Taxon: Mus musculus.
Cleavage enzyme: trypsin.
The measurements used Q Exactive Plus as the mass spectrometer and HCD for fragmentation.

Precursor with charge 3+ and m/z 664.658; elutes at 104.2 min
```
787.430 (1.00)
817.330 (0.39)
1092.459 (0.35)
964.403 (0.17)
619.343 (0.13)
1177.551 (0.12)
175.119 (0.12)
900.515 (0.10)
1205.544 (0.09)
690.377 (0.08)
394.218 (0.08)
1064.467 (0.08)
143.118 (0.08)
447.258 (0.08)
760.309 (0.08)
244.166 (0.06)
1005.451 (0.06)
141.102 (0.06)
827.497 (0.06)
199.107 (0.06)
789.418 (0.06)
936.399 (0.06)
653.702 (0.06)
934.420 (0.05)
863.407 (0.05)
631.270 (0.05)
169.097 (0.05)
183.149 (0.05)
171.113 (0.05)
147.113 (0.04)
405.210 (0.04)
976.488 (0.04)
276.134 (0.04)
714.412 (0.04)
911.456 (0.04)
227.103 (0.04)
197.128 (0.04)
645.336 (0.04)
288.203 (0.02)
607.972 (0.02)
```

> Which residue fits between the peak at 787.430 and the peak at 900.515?
The gap comes to 113.085. The residue that fits is leucine or isoleucine (L/I), residue mass 113.084.

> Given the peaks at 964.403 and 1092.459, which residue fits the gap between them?
Measured gap 128.056 versus residue mass 128.059: a match to glutamine (Q).

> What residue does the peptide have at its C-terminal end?
Arginine, written R.

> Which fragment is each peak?
175.119 y1 +R; 405.210 y3 +TE; 619.343 y5 +TI; 690.377 y6 +A; 787.430 y7 +P; 394.218 y7²⁺; 900.515 y8 +I; 631.270 b5; 760.309 b6 +E; 817.330 b7 +G; 964.403 b8 +F; 1092.459 b9 +Q; 1205.544 b10 +I; 936.399 a8; 1064.467 a9; 1177.551 a10; 141.102 internal-PA-CO; 169.097 internal-PA; 276.134 internal-FQ

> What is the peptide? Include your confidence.
REESEEGFQIPATITER
Confidence: very strong
Lower-ranked matches: none

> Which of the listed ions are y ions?
y1, y3, y5, y6, y7 and y8.

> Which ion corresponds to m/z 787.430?
m/z 787.430 is assigned as y7, that is, the last 7 residues (PATITER), charge 1+.

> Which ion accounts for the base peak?
m/z 787.430 is identified as y7, representing the last 7 residues (PATITER), charge 1+.